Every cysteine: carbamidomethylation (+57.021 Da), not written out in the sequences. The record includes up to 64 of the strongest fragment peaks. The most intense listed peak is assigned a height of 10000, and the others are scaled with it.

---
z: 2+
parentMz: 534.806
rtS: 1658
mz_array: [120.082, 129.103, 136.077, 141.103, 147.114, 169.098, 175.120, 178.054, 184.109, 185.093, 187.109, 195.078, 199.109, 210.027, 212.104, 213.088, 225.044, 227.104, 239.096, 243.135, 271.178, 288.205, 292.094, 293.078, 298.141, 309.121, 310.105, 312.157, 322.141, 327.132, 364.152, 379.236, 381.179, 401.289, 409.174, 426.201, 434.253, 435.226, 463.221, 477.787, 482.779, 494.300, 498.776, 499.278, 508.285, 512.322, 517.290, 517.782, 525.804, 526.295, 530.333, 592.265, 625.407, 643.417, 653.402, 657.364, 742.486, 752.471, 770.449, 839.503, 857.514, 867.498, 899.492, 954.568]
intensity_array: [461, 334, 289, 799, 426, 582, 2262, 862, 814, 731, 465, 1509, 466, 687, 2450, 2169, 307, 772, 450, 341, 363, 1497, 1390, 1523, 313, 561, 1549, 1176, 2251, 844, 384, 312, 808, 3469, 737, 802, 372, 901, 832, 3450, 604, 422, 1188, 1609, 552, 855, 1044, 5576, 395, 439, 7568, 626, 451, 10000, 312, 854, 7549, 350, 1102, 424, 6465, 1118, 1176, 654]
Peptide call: NPDVLELIR
Assignment confidence: 0.99
Molecular formula: C47H81N13O15; Monoisotopic mass: 1067.5975 Da; Explained intensity: 65%; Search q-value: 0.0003; Protein: Argininosuccinate lyase (argh, A0A2C9CL08); Protein's organism: Kuenenia stuttgartiensis; Residues whose order the peaks leave open: none
Labelled peaks: 175.120 y1 +R, 288.205 y2 +I, 401.289 y3 +L, 530.333 y4 +E, 643.417 y5 +L, 742.486 y6 +V, 857.514 y7 +D, 954.568 y8 +P, 477.787 y8^2+, 212.104 b2 +NP, 327.132 b3 +D, 426.201 b4 +V, 271.178 y2-NH3, 512.322 y4-H2O, 625.407 y5-H2O, 839.503 y7-H2O, 195.078 b2-NH3, 309.121 b3-H2O, 310.105 b3-NH3, 409.174 b4-NH3, 184.109 a2, 525.804 parent-H2O^2+, 526.295 parent-NH3^2+, 185.093 PD-CO internal, 213.088 PD internal, 243.135 LE internal, 312.157 PDV internal
Likely co-fragmented peptide: APELYSFLK, 2+, precursor 534.29. Ions: 147.114 y1, 169.098 b2, 298.141 b3, 494.300 y4, 657.364 y5, 770.449 y6, 899.492 y7

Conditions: The sample was taken from Candidatus Kuenenia stuttgartensis. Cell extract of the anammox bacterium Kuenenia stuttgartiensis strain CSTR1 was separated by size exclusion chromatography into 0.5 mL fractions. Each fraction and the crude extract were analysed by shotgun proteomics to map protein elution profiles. The protease here was trypsin. Spectra were recorded on Orbitrap Fusion using HCD fragmentation.